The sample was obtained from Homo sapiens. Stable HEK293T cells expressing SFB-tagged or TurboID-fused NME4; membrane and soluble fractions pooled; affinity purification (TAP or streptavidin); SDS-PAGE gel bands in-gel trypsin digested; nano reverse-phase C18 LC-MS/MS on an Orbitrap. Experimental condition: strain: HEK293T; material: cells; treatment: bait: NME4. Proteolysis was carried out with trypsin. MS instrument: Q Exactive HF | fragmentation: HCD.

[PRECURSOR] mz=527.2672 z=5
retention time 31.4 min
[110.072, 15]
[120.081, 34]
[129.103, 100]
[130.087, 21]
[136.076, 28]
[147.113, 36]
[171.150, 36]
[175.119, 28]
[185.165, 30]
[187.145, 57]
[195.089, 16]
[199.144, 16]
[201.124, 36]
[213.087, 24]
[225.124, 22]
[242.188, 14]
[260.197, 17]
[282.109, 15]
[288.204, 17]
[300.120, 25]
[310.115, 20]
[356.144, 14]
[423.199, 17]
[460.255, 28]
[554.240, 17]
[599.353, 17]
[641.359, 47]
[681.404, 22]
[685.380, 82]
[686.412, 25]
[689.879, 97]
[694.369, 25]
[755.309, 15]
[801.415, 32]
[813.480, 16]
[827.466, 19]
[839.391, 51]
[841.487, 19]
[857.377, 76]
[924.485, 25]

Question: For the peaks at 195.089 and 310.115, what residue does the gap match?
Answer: A gap of 115.026 fits aspartate (D), residue mass 115.027.

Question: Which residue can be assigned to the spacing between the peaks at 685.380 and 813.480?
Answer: Here the gap is 128.100, a match for lysine (K) with its residue mass of 128.095.

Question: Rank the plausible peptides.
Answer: GHDLMSNTPDSVPPEELKPYHIR, probability 0.90

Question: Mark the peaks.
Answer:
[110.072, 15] imm H
[120.081, 34] n/a
[129.103, 100] n/a
[130.087, 21] n/a
[136.076, 28] imm Y
[147.113, 36] n/a
[171.150, 36] n/a
[175.119, 28] y1
[185.165, 30] n/a
[187.145, 57] n/a
[195.089, 16] b2
[199.144, 16] n/a
[201.124, 36] n/a
[213.087, 24] n/a
[225.124, 22] n/a
[242.188, 14] n/a
[260.197, 17] n/a
[282.109, 15] int PDS-H2O
[288.204, 17] y2
[300.120, 25] int PDS
[310.115, 20] b3
[356.144, 14] int PEE
[423.199, 17] b4
[460.255, 28] y11+++
[554.240, 17] b5
[599.353, 17] n/a
[641.359, 47] y10++
[681.404, 22] n/a
[685.380, 82] y5
[686.412, 25] n/a
[689.879, 97] y11++
[694.369, 25] n/a
[755.309, 15] b7
[801.415, 32] n/a
[813.480, 16] y6
[827.466, 19] n/a
[839.391, 51] n/a
[841.487, 19] n/a
[857.377, 76] n/a
[924.485, 25] n/a

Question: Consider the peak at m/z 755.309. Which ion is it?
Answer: m/z 755.309 is b7: the first 7 residues (GHDLMSN), charge 1+.

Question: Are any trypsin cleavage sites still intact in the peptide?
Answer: The peptide contains none.

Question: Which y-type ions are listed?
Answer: y1, y2, y5, y6, y10 and y11.

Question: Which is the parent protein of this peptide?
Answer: Aspartate--tRNA ligase, mitochondrial (DARS2, Q6PI48), residues 610 to 632.